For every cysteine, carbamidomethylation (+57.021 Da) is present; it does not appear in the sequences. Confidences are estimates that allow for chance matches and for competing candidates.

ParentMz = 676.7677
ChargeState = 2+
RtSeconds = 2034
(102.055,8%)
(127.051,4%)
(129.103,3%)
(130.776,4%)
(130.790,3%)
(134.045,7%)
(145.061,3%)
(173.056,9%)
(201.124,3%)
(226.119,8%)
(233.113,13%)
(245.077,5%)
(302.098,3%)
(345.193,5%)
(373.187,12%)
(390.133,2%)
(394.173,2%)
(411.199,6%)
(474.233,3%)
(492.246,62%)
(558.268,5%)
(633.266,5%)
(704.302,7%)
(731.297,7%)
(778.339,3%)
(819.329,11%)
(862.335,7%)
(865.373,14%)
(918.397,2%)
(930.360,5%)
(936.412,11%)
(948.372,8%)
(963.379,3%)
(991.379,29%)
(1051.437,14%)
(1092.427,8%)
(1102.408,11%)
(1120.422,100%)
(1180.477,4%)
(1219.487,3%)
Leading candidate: GDEDASRMEEVD
Certainty: 0.99
Modifications: none; Elemental formula: C51H81N15O26S; Share of listed intensity explained: 63%; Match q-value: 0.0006
Fragment ions: 1120.422: b10; 991.379: b9; 1051.437: y9; 865.373: y7; 233.113: y2; 1102.408: b10-H2O; 936.412: y8; 173.056: b2; 102.055: E immonium; 1092.427: a10; 731.297: b7; 862.335: b8; 134.045: y1; 245.077: internal DE; 1180.477: y10; 302.098: b3; 778.339: y6; 145.061: a2; 1219.487: b11; 963.379: a9; 918.397: y8-H2O; 390.133: internal MEE

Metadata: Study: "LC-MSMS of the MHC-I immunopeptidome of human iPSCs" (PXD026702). The sample comes from Homo sapiens. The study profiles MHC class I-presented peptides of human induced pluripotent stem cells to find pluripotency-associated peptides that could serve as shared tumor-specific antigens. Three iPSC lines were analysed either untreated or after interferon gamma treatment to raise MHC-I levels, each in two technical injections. Recorded for this sample: strain: Fibro-iPSC; material: cells; treatment: interferon gamma; dose: 40 ng/mL; time: 72 hours; extract: MHC class I immunoprecipitation (W6/32). Note that the peptides were measured with no protease digestion. Mass spectrometer: Q Exactive HF.